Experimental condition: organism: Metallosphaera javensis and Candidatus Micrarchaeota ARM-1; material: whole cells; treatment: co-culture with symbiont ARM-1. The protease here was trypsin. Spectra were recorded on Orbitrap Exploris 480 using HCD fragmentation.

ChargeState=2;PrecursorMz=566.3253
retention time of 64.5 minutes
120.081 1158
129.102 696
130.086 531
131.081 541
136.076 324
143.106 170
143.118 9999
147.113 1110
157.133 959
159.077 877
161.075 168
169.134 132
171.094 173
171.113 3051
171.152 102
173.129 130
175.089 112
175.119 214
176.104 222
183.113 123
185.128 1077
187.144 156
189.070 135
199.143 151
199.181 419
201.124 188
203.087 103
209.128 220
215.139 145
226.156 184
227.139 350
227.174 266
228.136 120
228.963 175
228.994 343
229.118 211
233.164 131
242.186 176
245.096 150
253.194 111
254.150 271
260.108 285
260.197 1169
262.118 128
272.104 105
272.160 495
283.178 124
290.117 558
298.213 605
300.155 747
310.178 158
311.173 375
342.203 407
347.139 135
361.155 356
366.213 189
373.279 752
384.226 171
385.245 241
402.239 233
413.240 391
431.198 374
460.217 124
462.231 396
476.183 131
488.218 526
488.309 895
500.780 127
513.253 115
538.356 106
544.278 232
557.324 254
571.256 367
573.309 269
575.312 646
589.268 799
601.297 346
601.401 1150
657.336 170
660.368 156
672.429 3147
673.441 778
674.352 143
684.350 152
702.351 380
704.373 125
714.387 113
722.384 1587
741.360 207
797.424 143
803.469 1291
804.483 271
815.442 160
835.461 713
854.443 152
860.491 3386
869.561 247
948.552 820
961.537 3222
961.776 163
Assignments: 147.11 is y1 +K, 260.20 is y2 +L, 373.28 is y3 +I, 488.31 is y4 +D, 672.43 is y6 +AL, 803.47 is y7 +M, 402.24 is y7 2+, 860.49 is y8 +G, 961.54 is y9 +T, 171.11 is b2 +GI, 272.16 is b3 +T, 129.10 is y1-H2O, 130.09 is y1-NH3, 242.19 is y2-H2O, 254.15 is b3-H2O, 311.17 is b4-H2O, 513.25 is b6-H2O, 741.36 is b8-H2O, 854.44 is b9-H2O, 143.12 is a2, 557.32 is prec-H2O 2+, 131.08 is internal TG-CO, 157.13 is internal AL-CO, 159.08 is internal TG, 161.08 is internal GM-CO, 185.13 is internal AL, 187.14 is internal IT-CO, 189.07 is internal GM, 199.18 is internal IL-CO, 201.12 is internal LD-CO, 215.14 is internal IT, 227.17 is internal IL, 229.12 is internal LD, 260.11 is internal GMA, 272.10 is internal TGM-H2O, 290.12 is internal TGM, 300.16 is internal ALD, 342.20 is internal LDI, 361.16 is internal TGMA, 413.24 is internal ALDI, 431.20 is internal MALD
Leading candidate: GITGMALDILK
Confidence in the match: 99%
Runners-up: none
Chemical formula: C50H90N12O15S
Precursor mass error: -0.8 ppm
Explained intensity: 69%
Backbone bonds with an ion: 8 of 10
Observed mass: 1130.636 Da
Order not shown by the fragments: G1-I2, A6-L7